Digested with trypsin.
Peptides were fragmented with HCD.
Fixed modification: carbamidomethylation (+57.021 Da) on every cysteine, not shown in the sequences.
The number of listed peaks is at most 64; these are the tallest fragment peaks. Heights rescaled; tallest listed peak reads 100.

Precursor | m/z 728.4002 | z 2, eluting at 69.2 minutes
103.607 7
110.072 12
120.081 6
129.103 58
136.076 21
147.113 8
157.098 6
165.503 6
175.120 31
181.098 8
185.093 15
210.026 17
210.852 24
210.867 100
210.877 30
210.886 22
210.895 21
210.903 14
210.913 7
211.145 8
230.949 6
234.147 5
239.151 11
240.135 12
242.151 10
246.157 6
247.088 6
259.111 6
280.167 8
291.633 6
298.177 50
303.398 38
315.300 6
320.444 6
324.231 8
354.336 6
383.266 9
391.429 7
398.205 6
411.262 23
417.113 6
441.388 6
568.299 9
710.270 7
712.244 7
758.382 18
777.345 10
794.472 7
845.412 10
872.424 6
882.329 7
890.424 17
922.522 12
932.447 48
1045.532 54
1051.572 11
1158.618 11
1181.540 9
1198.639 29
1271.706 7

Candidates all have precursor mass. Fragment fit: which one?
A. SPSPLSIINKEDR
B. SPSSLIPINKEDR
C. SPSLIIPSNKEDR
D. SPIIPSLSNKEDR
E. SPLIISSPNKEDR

SPLIISSPNKEDR, labeled E. A count of matched b and y ions gives 3 for A, 3 for B, 4 for C, 7 for D and 10 for E.

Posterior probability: 0.99
Peak identities:
1045.53: y9
298.18: b3
932.45: y8
175.12: y1
411.26: b4
758.38: y6
185.09: b2
1158.62: y10
845.41: y7
383.27: a4
280.17: b3-H2O
324.23: int PLI
1271.71: y11
157.10: a2